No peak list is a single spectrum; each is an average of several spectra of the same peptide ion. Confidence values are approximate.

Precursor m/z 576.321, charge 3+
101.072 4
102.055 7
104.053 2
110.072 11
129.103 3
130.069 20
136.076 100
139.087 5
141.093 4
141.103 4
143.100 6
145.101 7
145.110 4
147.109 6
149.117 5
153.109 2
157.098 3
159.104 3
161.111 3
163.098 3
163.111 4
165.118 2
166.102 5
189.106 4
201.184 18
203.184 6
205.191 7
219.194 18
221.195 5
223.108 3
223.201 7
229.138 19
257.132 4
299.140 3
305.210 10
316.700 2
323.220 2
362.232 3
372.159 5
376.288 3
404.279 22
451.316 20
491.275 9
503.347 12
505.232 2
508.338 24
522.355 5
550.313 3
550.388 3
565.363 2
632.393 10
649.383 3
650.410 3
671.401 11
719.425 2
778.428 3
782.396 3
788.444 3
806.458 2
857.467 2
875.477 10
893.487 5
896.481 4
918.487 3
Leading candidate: [iTRAQ8plex]-VVESSSYYGK[iTRAQ8plex] (confidence 0.99)
Modified residues: an iTRAQ 8-plex tag on the N-terminus and an iTRAQ 8-plex tag on K10; Calculated monoisotopic mass: 1725.9399 Da; Explained intensity: 48%; Backbone bonds with an ion: 9 of 9; Protein's organism: Escherichia coli
Peak assignments:
* 136.076 = imm. Y
* 508.338 = y2
* 404.279 = b1
* 451.316 = y1
* 503.347 = b2
* 671.401 = y3
* 632.393 = b3
* 305.210 = whole tag
* 875.477 = b6-H2O
* 102.055 = imm. E
* 893.487 = b6
* 788.444 = b5-H2O
* 376.288 = a1
* 719.425 = b4
* 806.458 = b5

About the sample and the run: The biological source of the sample is Escherichia coli. Acquired with HCD fragmentation.